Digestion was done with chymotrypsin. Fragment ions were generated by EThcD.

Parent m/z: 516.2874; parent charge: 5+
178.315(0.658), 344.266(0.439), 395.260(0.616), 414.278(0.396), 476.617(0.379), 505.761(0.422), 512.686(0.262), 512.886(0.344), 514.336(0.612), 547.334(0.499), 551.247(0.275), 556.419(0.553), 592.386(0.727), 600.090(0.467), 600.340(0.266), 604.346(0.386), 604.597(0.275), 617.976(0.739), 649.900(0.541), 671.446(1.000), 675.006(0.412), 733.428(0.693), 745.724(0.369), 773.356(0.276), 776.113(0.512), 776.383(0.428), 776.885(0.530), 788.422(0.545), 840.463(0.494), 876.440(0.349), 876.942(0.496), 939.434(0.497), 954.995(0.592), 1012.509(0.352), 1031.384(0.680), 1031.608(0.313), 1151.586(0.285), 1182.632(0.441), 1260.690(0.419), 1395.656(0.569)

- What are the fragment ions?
  551.247 y5+, 939.434 z8+, 1151.586 z10+ +LV, 1395.656 z12+ +DE, 776.383 z13++ +R, 876.440 z15++ +LS, 675.006 z17+++ +DR, 745.724 z19+++ +VI, 788.422 z20+++ +K, 344.266 c3+ +VVK, 556.419 c5+ +VI, 671.446 c6+ +D, 414.278 c7++ +R, 514.336 c9++ +LS, 592.386 c10++ +R, 395.260 c10+++, 649.900 c11++ +D, 476.617 c12+++ +E, 547.334 c14+++ +LV, 733.428 c19+++, 776.113 c20+++ +Q, 512.686 prec-H2O^5, 512.886 prec-NH3^5, 776.885 z13++ 13C, 876.942 z15++ 13C

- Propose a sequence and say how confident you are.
  VVKVIDRLSRDELVKFEPGQSY
Confidence: near certain
Alternative assignments: none in contention

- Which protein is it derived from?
  Collagen alpha-1(VI) chain (COL6A1, P12109), residues 638 to 659.

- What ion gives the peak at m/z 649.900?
  Peak m/z 649.900 -> c11++: the first 11 residues (VVKVIDRLSRD), charge 2+.